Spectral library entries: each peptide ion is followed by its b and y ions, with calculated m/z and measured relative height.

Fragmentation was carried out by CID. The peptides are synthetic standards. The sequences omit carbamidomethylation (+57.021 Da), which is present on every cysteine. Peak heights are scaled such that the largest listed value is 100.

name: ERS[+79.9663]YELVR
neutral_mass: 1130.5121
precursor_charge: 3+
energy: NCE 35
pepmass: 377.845
masses: [137.597,175.119,194.139,227.078,258.661,274.187,286.151,308.610,340.192,387.271,429.673,453.149,479.208,516.314,616.213,745.255]
heights: [1,22,23,2,4,68,5,2,3,100,4,1,1,13,1,2]
label: ["y2++","y1","y3++","b3++","y4++","y2","b2","b4++","y5++","y3","b6++","b3","b7++","y4","b4","b5"]

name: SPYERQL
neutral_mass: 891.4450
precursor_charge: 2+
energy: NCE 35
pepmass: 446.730
masses: [132.102,185.092,260.160,348.155,354.687,381.182,403.214,416.262,477.198,545.304,633.299,708.367,761.358,805.420]
heights: [2,18,1,11,76,23,100,29,7,40,7,70,6,2]
label: ["y1","b2","y2","b3","y5++","b6++","y6++","y3","b4","y4","b5","y5","b6","y6"]

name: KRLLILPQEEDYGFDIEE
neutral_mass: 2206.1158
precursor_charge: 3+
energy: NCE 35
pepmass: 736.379
masses: [277.103,312.731,369.273,390.187,505.214,511.371,546.350,610.872,624.456,652.282,668.385,709.304,749.917,778.428,834.592,851.962,872.367,909.475,966.017,987.394,1030.539,1040.018,1470.591]
heights: [4,3,6,1,2,1,2,2,5,2,4,7,1,3,1,11,2,30,92,1,100,3,2]
label: ["y2","b5++","b6++","y3","y4","b4","b9++","b10++","b5","y5","b11++","y6","b12++","b13++","b7","b14++","y7","b15++","b16++","y8","b17++","y17++","y12"]

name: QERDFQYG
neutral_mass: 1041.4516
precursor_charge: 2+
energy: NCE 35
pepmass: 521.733
masses: [239.103,258.108,338.656,367.161,393.182,402.685,414.210,457.704,484.217,529.237,676.305,785.358,804.363]
heights: [70,3,3,5,2,28,3,4,100,3,12,5,92]
label: ["y2","b2","b5++","y3","y6++","b6++","b3","y7++","b7++","b4","b5","y6","b6"]

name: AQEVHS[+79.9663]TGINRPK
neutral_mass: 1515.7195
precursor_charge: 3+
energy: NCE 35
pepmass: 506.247
masses: [147.113,200.103,200.637,244.166,257.658,314.200,329.146,342.711,366.639,393.235,400.267,417.163,428.214,445.674,476.734,514.310,545.264,559.237,565.273,594.798,627.394,637.288,659.319,684.415,685.814,723.348,732.271,785.463,890.340,952.461,1003.424]
heights: [2,65,7,9,7,7,24,8,5,26,12,4,26,8,47,33,75,5,10,33,10,22,100,11,16,3,5,5,6,4,1]
label: ["y1","b2","y3++","y2","y4++","y5++","b3","y6++","b6++","y7++","y3","b7++","b4","b8++","y8++","y4","y9++","b10++","b5","y10++","y5","b11++","y11++","y6","b12++","y12++","b6","y7","b8","y8","b9"]

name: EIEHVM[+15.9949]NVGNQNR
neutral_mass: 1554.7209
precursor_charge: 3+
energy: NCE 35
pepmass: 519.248
masses: [266.135,289.162,294.646,344.180,401.202,417.220,435.195,474.719,484.729,513.240,531.263,570.261,588.285,657.304,687.353,801.396]
heights: [1,2,7,3,3,4,1,2,22,4,11,1,100,5,2,2]
label: ["y4++","y2","y5++","y6++","y7++","y3","b7++","y8++","b8++","b9++","y4","b10++","y5","y11++","y6","y7"]

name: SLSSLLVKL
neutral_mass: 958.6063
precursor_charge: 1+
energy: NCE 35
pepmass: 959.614
masses: [288.155,359.265,375.187,472.349,488.271,585.433,601.356,672.465,700.424,759.497,828.519]
heights: [5,16,3,27,30,11,97,38,100,27,16]
label: ["b3","y3","b4","y4","b5","y5","b6","y6","b7","y7","b8"]

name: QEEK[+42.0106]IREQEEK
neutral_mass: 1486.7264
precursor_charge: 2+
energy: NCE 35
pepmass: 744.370
masses: [258.108,276.155,387.151,409.704,413.725,466.246,478.246,533.257,551.299,557.257,606.796,615.820,662.299,670.341,671.318,680.341,818.400,826.442,931.484,955.484,1083.543,1101.590,1212.585,1230.632,1341.628]
heights: [3,4,3,4,1,3,1,3,4,3,1,100,10,2,10,10,4,2,3,4,2,2,10,1,4]
label: ["b2","y2","b3","y6++","b6++","y7++","b7++","y4","y8++","b4","b9++","y9++","y5","b5","b10++","y10++","y6","b6","y7","b7","b8","y8","b9","y9","b10"]

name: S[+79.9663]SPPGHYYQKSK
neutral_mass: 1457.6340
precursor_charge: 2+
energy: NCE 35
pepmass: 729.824
masses: [234.145,362.240,490.298,554.283,602.809,643.224,646.325,653.362,656.772,806.287,816.425,953.484,969.350,1010.505,1097.409,1107.558,1225.504]
heights: [3,2,2,2,100,7,42,5,10,2,6,3,1,1,2,20,2]
label: ["y2","y3","y4","y9++","y10++","b6","y11++","y5","b11++","b7","y6","y7","b8","y8","b9","y9","b10"]

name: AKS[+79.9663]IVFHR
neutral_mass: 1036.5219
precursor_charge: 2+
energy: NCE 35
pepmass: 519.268
masses: [175.119,200.139,240.615,312.178,363.683,367.138,419.702,432.212,459.246,480.222,483.750,558.315,579.290,671.399,726.359,838.397,863.418]
heights: [17,60,1,27,3,5,11,4,77,5,10,55,16,100,5,49,12]
label: ["y1","b2","b4++","y2","b6++","b3","y6++","b7++","y3","b4","y7++","y4","b5","y5","b6","y6","b7"]

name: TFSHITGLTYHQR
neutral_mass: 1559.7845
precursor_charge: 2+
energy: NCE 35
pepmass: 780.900
masses: [303.178,440.236,473.214,544.796,586.298,603.300,613.325,656.841,687.346,704.347,730.376,744.367,817.432,857.452,874.453,958.499,975.501,1088.585,1121.563,1225.644,1258.621,1312.676,1386.680]
heights: [4,7,13,1,27,12,19,25,13,25,3,7,8,12,38,8,100,32,3,3,7,3,4]
label: ["y2","y3","b4","y9++","b5","y4","y10++","y11++","b6","y5","y12++","b7","y6","b8","y7","b9","y8","y9","b10","y10","b11","y11","b12"]

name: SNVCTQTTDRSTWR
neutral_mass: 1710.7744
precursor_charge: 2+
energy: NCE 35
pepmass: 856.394
masses: [301.151,361.198,461.181,462.246,511.754,549.278,562.229,575.784,625.775,626.307,676.299,690.288,705.379,706.323,755.857,769.339,791.335,812.878,820.406,892.383,1007.410,1022.501,1150.560,1163.511,1250.543,1351.591,1510.707,1537.670]
heights: [4,5,5,5,1,39,3,2,2,5,2,9,100,33,14,2,5,13,7,2,15,1,1,12,4,10,1,16]
label: ["b3","y2","b4","y3","y8++","y4","b5","y9++","b11++","y10++","b12++","b6","y5","y11++","y12++","b13++","b7","y13++","y6","b8","b9","y8","y9","b10","b11","b12","y12","b13"]